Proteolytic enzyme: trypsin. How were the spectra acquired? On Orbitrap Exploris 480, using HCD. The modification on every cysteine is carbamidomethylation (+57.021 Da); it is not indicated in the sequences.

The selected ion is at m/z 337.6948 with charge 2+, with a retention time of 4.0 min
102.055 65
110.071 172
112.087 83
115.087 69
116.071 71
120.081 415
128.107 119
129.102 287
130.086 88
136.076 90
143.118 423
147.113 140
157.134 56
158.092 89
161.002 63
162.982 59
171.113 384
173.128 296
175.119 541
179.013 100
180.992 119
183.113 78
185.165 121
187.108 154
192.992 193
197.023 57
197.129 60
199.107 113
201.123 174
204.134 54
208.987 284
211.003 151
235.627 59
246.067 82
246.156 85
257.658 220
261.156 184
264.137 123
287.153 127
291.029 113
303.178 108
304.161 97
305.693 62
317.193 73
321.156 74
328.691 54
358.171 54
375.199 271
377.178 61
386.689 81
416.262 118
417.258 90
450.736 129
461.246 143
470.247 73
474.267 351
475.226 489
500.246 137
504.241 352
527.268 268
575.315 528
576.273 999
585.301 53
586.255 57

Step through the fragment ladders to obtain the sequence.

Precursor m/z = 337.6948, charge = 2+, neutral mass = 673.375 Da.

y series from the C-terminal end, starting value H2O + H+ (19.018):
y1 147.113: +128.095 = K
y2 204.134: +57.021 = G
y3 261.156: +57.022 = G
y4 375.199: +114.043 = N
y5 474.267: +99.068 = V
y6 575.315: +101.048 = T
Spacing between the final y ion and MH+: 99.07 = V

The match is the peptide VTVNGGK. Its calculated mass is 673.376 Da.

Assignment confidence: 99%
Ion assignments:
m/z 129.10: y1-H2O
m/z 130.09: y1-NH3
m/z 147.11: y1
m/z 173.13: a2
m/z 183.11: b2-H2O
m/z 187.11: y2-NH3
m/z 201.12: b2
m/z 204.13: y2
m/z 261.16: y3
m/z 328.69: precursor-H2O(2+)
m/z 358.17: y4-NH3
m/z 375.20: y4
m/z 474.27: y5
m/z 575.32: y6